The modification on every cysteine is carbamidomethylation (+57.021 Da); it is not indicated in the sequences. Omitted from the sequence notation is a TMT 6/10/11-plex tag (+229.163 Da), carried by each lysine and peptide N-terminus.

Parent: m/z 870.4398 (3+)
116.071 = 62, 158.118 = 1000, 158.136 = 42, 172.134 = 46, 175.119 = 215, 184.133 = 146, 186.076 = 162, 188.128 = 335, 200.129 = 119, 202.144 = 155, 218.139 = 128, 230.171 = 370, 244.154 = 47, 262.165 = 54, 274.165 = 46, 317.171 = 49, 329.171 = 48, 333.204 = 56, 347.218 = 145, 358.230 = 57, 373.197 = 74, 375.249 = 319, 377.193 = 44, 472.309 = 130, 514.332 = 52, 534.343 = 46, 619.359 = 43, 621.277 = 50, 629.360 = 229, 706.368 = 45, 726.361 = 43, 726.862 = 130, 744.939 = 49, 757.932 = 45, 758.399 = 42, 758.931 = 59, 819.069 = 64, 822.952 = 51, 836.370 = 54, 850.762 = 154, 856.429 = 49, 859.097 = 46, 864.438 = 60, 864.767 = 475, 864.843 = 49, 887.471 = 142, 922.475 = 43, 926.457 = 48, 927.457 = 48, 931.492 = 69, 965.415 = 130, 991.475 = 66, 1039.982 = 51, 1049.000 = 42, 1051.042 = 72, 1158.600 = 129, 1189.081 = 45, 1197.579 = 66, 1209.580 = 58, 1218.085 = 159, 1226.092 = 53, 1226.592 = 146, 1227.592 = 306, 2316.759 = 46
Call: QRDETAVEKEESQQCASR
Confidence in the match: near certain
Lower-ranked matches: none close
Mods: only the fixed ones | Chemical formula: C99[13C]8H179N31[15N]2O40S | Precursor error: +2.3 ppm | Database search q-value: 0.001 | Protein: Cardiac-enriched FHL2-interacting protein (CEFIP, D3Z1D3) | Protein's organism: Mus musculus
What each peak is:
y1+ +R	175.119
y5+	621.277
y7+ +SQ	836.370
y8+ +E	965.415
y10++ +KE	726.361
y14++	926.457
b1+ +Q	358.230
b2+ +R	514.332
b3+ +D	629.360
b4+ +E	758.399
b8+	1158.600
b10++ +KE	822.952
b11++ +E	887.471
b17++	1218.085
y16-NH3++	1039.982
b12-NH3++	922.475
b17-NH3++	1209.580
p-H2O+++	864.438
p-NH3+++	864.767
whole tag	230.171

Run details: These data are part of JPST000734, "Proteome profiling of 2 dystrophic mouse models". The sample was sourced from Mus musculus. Experimental condition: strain: C57BL/6 background; material: tibialis anterior muscle; health: mixed: healthy and Duchenne muscular dystrophy models; time: 16 weeks of age; multiplexed genotypes: wild type, mdx, mdx52 (3 mice each); fraction: IEF fraction 56. Proteins were cut into peptides with trypsin. Which instrument and fragmentation? Q Exactive and HCD.